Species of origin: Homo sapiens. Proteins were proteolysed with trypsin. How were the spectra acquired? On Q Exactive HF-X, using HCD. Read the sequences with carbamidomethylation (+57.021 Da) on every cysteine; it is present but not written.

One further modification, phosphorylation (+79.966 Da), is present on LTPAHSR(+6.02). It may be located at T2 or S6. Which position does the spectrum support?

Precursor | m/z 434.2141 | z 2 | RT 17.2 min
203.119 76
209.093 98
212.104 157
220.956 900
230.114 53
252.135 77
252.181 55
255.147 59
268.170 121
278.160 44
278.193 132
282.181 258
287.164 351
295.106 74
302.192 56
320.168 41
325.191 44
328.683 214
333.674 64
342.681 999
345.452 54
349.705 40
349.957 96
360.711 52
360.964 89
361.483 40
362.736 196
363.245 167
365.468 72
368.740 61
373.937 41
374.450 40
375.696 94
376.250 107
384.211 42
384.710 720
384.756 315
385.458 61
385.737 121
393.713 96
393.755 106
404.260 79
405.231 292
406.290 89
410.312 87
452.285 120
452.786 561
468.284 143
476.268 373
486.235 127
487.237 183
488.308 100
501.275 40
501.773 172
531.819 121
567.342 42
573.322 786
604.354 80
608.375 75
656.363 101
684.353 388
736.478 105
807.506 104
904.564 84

site: T2 | peptide: LT(+79.97)PAHSR(+6.02). With the modification on T2 there is a fit to y5(2+) at 287.164, y4 at 476.268 and y5 at 573.322; with it on S6 there is not.

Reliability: very high
Fragment matches: 268.170 -> y2, 405.231 -> y3, 476.268 -> y4, 573.322 -> y5, 287.164 -> y5(2+), 295.106 -> b2, 278.160 -> y5-H2O(2+), 656.363 -> y6-H3PO4, 328.683 -> y6-H3PO4(2+)